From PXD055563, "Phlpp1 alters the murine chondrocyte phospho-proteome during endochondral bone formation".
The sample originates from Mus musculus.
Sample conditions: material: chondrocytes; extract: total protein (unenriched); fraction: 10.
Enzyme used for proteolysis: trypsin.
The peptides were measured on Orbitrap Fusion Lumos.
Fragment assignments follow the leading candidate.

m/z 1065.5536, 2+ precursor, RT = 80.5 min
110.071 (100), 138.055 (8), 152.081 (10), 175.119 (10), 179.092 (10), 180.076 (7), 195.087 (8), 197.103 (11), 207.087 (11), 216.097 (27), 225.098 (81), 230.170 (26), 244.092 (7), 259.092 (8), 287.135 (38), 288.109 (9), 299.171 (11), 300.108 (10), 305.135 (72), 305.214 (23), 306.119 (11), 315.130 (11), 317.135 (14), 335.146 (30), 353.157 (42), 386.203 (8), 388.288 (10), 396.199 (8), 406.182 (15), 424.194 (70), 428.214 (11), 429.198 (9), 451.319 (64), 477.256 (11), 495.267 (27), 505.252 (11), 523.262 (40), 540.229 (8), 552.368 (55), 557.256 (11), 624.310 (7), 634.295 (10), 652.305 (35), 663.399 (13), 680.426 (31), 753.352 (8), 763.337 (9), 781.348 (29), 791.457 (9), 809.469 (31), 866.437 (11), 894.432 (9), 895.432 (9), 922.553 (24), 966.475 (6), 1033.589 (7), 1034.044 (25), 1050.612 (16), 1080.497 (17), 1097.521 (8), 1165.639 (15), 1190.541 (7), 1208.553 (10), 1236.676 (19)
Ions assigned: y1 at 451.319, y2 at 552.368, y3 at 680.426, y4 at 809.469, y5 at 922.553, y6 at 1050.612, y7 at 1165.639, y8 at 1236.676, b2 at 225.098, b3 at 353.157, b4 at 424.194, b5 at 523.262, b6 at 652.305, b7 at 781.348, b8 at 894.432, b10 at 1080.497, b11 at 1208.553, y3-NH3 at 663.399, y4-H2O at 791.457, y6-NH3 at 1033.589, b2-H2O at 207.087, b3-H2O at 335.146, b4-H2O at 406.182, b5-H2O at 505.252, b6-H2O at 634.295, b7-H2O at 763.337, b11-H2O at 1190.541, a2 at 197.103, a4 at 396.199, a5 at 495.267, a6 at 624.310, a7 at 753.352, a8 at 866.437, int SQ at 216.097, int DQ at 244.092, int EE at 259.092, int SQA at 287.135, int QAV at 299.171, int ADQ at 315.130, int SQAV at 386.203, int QAVE at 428.214, int AVEE at 429.198, Imm-H at 110.071, intact tag at 305.214, b8 M+1 at 895.432
Proposed peptide: HSQAVEELADQLEQTK[+304.2071]
Confidence: firm
Alternatives: none
Modified residues: a TMTpro tag on K16; Theoretical neutral mass: 2129.0925 Da; Mass error: +0.1 ppm; Matched intensity: 79%; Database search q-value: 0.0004; Protein match: Myosin-9 (Myh9, Q8VDD5); Organism: Mus musculus; Precursor neutral mass: 2129.093 Da